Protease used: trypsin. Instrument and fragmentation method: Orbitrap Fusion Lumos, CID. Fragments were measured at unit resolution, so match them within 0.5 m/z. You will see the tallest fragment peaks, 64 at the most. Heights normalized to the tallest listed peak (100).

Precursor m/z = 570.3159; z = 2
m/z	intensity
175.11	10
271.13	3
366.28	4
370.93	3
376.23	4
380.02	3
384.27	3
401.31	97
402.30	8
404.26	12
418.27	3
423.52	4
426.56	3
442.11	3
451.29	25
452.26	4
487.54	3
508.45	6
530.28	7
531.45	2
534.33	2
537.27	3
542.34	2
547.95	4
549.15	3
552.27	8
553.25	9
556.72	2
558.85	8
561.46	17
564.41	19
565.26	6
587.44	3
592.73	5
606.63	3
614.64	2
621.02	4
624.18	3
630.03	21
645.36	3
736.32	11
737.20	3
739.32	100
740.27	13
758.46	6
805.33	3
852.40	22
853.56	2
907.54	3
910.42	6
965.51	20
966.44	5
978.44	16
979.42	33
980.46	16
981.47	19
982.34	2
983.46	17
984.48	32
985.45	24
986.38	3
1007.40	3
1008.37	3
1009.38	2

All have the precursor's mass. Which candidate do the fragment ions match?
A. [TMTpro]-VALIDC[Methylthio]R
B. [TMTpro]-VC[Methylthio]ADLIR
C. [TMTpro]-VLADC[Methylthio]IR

Option: B; peptide: [TMTpro]-VC[Methylthio]ADLIR.

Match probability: 98%
Fragment annotation:
b4 739.32
y3 401.31
b5 852.40
b6 965.51
prec-18^2+ 561.46
b4 M+1 740.27
b1 404.26
y6 736.32
y1 175.11
b2 553.25
y3 M+1 402.30
b6 M+1 966.44
a1 376.23
y3-17 384.27
y5 587.44
y2-17 271.13
y6 M+1 737.20
b5 M+1 853.56